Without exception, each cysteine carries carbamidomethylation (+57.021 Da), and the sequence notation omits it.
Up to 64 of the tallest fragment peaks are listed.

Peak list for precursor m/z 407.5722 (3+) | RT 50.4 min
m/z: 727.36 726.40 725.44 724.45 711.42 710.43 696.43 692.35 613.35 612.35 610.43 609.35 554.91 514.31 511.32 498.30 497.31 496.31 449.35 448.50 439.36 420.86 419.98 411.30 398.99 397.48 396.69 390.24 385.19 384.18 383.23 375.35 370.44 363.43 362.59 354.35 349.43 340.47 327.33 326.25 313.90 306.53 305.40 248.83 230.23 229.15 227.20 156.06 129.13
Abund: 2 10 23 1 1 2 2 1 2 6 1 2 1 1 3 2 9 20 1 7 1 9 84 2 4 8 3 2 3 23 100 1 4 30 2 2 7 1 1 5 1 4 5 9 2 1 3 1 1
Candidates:
- TKAPVDLLGVAH 99%
Modifications: none
Precursor error: +1.9 ppm
Bond coverage: 7 of 11
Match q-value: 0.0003
Protein: Complement C4-A (C4A, P0C0L4)
Order not shown by the fragments: T1-K2, A3-V5, A11-H12
Interpreted peaks: 227.20 [y2]; 230.23 [b2]; 248.83 [y5^2+]; 305.40 [y6^2+]; 326.25 [y3]; 363.43 [b7^2+]; 383.23 [y4]; 384.18 [y4 13C]; 419.98 [b8^2+]; 448.50 [b9^2+]; 496.31 [y5]; 609.35 [y6]; 612.35 [b6]; 613.35 [b6 13C]; 724.45 [y7]; 725.44 [b7]; 726.40 [b7 13C]

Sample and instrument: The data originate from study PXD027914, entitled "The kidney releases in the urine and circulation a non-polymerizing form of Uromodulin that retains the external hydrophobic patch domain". Taxon: Homo sapiens. Immunoprecipitation with anti-THP+EHP antibody; urea denaturation, TCEP reduction, chloroacetamide alkylation, PNGase F deglycosylation, trypsin/LysC or chymotrypsin digestion, C18 cleanup; Orbitrap Fusion Lumos (CID or EThcD) or Exploris 480 with FAIMS. Peptides were generated by digestion with chymotrypsin. Note that fragmentation was by CID. Low-resolution MS/MS; allow 0.5 m/z on fragment masses.